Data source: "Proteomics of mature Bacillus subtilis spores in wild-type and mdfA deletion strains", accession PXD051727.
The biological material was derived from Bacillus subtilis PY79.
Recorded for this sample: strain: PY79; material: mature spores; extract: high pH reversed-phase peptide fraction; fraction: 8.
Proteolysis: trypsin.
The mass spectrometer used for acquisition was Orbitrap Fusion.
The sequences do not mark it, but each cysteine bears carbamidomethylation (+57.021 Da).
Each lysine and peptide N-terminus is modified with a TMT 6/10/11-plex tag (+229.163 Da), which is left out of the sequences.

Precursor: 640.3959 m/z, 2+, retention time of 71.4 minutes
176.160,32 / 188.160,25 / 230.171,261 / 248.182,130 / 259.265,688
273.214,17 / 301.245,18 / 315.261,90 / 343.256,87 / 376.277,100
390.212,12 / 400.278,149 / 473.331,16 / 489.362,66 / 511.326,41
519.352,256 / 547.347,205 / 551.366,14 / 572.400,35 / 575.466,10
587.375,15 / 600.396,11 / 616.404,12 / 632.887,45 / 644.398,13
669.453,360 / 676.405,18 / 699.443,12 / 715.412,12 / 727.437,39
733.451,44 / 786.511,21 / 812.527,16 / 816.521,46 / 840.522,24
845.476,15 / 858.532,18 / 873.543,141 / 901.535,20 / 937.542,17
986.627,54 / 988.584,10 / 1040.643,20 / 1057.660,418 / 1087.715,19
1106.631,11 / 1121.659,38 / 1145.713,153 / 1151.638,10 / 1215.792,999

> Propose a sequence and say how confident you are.
LGFPM(ox)LK
Assignment confidence: 0.99
Runners-up: none in contention

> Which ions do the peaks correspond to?
y1 376.277
y2 489.362
y4 733.451
y6 937.542
b1 343.256
b2 400.278
b3 547.347
b4 644.398
y3-CH4SO 572.400
y4-CH4SO 669.453
y5-CH4SO 816.521
y6-CH4SO 873.543
b5-CH4SO 727.437
b6-CH4SO 840.522
a1 315.261
a3 519.352
a4 616.404
cleaved tag 230.171

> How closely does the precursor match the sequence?
m/z calculated: 640.3961. Resulting error: -0.2 ppm.

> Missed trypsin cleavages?
Zero missed sites.

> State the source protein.
Glycine--tRNA ligase alpha subunit (glyQ, P54380), residues 282 to 288.

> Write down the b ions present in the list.
b1, b2, b3 and b4.